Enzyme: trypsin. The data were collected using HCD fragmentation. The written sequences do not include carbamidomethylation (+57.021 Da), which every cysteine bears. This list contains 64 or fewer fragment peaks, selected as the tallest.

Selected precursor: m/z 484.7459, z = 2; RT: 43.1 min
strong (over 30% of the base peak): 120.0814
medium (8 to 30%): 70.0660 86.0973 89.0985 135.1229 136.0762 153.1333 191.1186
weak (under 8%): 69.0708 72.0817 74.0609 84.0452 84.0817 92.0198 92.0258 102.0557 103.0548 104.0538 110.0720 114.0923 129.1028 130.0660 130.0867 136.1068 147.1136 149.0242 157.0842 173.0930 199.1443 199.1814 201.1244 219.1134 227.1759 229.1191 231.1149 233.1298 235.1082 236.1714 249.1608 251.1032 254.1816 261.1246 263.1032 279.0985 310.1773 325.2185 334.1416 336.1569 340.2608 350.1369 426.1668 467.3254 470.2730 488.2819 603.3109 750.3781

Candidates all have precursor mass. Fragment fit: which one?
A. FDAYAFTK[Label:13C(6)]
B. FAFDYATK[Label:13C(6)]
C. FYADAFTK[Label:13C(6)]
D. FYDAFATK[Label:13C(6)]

Answer: B

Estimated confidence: 0.99
Fragment annotation:
153.13,y1
254.18,y2
325.22,y3
488.28,y4
603.31,y5
750.38,y6
219.11,b2
135.12,y1-18
136.11,y1-17
236.17,y2-18
470.27,y4-18
191.12,a2
173.09,internal AT
235.11,internal YA
251.10,internal DY-28
263.10,internal FD
279.10,internal DY
334.14,internal AFD
336.16,internal YAT
350.14,internal DYA
426.17,internal FDY
74.06,imm T
120.08,imm F
136.08,imm Y